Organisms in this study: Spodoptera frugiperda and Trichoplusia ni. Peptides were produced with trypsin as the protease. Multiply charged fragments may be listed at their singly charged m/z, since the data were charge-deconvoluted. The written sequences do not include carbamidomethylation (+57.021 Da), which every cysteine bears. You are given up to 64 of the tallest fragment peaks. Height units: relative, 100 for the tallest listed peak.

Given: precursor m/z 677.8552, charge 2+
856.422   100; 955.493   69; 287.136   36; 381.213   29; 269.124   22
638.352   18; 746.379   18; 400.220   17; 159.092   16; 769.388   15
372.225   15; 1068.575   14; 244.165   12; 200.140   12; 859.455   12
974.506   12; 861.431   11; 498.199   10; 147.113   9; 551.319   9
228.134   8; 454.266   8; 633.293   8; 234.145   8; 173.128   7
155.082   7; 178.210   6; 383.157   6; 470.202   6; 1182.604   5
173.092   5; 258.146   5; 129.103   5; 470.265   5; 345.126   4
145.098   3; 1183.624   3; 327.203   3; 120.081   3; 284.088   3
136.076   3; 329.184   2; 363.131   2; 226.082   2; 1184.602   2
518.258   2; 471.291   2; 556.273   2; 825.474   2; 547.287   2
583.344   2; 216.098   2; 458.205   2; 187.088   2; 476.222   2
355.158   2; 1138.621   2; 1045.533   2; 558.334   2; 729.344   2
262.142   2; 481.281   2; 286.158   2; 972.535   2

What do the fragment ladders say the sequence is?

The precursor, m/z 677.8552 with charge state 2+, has neutral mass 1353.696 Da.

y ladder from the C-terminus, baseline water + proton = 19.018:
y1 147.113: +128.095 = K
y2 234.145: +87.032 = S
y3 381.213: +147.068 = F
y5 551.319: +170.106 = maybe A + V, or G + L/I; order not shown
y6 638.352: +87.033 = S
y7 769.388: +131.036 = M
y8 856.422: +87.034 = S
y9 955.493: +99.071 = V
y10 1068.575: +113.082 = L/I
End of the y ladder to MH+: 286.13 = unidentified residues

The b-ion series, read from the N-terminus, with a start of 1.007 (one proton):
b2 173.092: +172.085 = maybe A + T; order not shown
b3 287.136: +114.044 = N
b4 400.220: +113.084 = L/I
b(n) 974.506: +574.286 = unidentified residues
From: last b ion; to: whole peptide (MH+ - H2O); difference: 362.19 = unidentified residues

The steps fix <gap 172.085>NLVSMS<gap 170.106>FSK, where a mass stands for residues that they leave open. L is written for L/I.

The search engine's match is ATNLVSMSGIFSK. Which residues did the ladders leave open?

172.085: AT, 172.085 by calculation
170.106: GI, 170.106 by calculation
Whole peptide: calculated 1353.696 Da, measured 1353.696.

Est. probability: 99%
Matched peaks: y8 856.422 | y9 955.493 | b3 287.136 | y3 381.213 | b3-H2O 269.124 | y6 638.352 | b4 400.220 | y7 769.388 | a4 372.225 | y10 1068.575 | NL-CO internal 200.140 | b10 974.506 | y1 147.113 | y5 551.319 | NL internal 228.134 | y2 234.145 | b2-H2O 155.082 | b2 173.092 | SGI internal 258.146 | y1-H2O 129.103 | a2 145.098 | NLV internal 327.203 | F immonium 120.081 | TNL internal 329.184 | SMSG internal 363.131 | TN internal 216.098 | b5-H2O 481.281